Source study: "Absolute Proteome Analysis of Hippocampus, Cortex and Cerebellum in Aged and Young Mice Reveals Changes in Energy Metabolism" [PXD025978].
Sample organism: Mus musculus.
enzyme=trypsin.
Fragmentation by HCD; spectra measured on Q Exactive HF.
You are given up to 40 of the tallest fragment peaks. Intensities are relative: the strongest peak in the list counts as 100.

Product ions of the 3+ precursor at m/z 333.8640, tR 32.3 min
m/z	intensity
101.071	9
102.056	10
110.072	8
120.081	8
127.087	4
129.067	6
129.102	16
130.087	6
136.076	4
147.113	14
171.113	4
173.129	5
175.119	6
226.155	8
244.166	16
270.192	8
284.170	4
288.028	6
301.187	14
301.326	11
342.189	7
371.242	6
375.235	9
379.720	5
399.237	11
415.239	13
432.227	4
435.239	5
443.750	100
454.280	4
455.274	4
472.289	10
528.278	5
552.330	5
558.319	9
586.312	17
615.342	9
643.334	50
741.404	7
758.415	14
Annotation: 147.11 = y1 +K | 244.17 = y2 +P | 301.19 = y3 +G | 432.23 = y4 +M | 379.72 = y7^2 +GRL | 415.24 = y8^2 +A | 443.75 = y9^2 +G | 171.11 = b2 +IG | 455.27 = b5 +AGR | 129.10 = y1-18 | 130.09 = y1-17 | 226.16 = y2-18 | 741.40 = y7-17 | 435.24 = y9-17^2 | 101.07 = GA-28 internal | 129.07 = GA internal | 270.19 = RL internal | 342.19 = GAGR internal
Peptide call: IGAGRLMGPK [0.99]
Modified residues: none; Molecular formula: C43H78N14O11S; Cleavages seen: 8 of 9; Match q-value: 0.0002; Precursor neutral mass: 998.570 Da